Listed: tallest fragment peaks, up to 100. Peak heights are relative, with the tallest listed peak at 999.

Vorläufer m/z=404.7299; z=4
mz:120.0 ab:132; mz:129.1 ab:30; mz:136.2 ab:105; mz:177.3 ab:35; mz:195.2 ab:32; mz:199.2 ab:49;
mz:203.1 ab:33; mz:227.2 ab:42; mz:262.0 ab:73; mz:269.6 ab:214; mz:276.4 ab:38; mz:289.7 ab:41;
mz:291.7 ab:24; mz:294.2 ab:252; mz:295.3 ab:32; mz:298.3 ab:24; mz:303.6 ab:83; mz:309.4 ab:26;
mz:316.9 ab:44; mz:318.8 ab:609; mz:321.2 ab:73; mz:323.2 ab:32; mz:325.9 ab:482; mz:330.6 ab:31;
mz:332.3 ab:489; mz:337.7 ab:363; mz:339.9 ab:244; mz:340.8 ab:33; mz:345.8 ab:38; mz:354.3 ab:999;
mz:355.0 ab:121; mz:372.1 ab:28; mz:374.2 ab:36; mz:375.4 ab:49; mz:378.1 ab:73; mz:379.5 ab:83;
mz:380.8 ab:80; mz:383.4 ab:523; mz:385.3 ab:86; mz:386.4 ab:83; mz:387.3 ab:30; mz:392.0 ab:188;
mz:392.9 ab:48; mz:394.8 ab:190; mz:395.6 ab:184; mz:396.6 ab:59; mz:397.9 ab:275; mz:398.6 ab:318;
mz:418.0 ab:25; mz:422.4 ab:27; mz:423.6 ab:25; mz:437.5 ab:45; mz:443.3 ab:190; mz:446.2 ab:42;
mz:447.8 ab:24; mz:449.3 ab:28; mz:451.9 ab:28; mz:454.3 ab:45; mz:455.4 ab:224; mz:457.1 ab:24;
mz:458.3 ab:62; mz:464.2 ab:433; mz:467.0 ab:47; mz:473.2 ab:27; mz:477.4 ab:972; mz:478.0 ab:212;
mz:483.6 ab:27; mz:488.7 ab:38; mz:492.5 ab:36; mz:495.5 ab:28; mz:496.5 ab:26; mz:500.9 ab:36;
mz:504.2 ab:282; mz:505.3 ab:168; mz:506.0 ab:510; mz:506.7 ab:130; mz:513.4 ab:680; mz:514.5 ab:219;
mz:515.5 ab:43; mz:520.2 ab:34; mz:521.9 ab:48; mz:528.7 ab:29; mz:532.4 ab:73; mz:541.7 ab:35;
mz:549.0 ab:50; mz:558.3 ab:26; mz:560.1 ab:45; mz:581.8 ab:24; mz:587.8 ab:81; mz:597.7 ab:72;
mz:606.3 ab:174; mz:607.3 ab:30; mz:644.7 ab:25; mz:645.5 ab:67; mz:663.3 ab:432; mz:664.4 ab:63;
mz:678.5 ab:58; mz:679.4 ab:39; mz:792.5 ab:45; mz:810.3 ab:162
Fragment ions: 120.0 -> imm. F | 136.2 -> imm. Y | 199.2 -> a2+ | 227.2 -> b2+ | 269.6 -> y7+++ | 318.8 -> y8+++ | 325.9 -> y5++ | 337.7 -> y9+++ | 354.3 -> y6++ | 443.3 -> b4+ | 455.4 -> b8++ | 464.2 -> y12+++ | 477.4 -> y8++ | 506.0 -> y9++ | 513.4 -> y4+ | 514.5 -> y4+ M+1 | 587.8 -> y10++ | 606.3 -> b5+ | 607.3 -> b5+ M+1 | 663.3 -> b6+ | 664.4 -> b6+ M+1 | 810.3 -> b7+
Best match: LLTDYGFVGHPLRK - medium, 75%; ILTDYGFVGHPLRK - very low, 25%
Mass alone cannot separate the I and L versions.
Neutral mass: 1614.890 Da

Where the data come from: Species in the dataset: Bathymodiolus thermophilus and Bathymodiolus azoricus. Experimental condition: material: gill tissue. Digestion protease: trypsin. Fragment masses are of low resolution, good to about 0.5 m/z.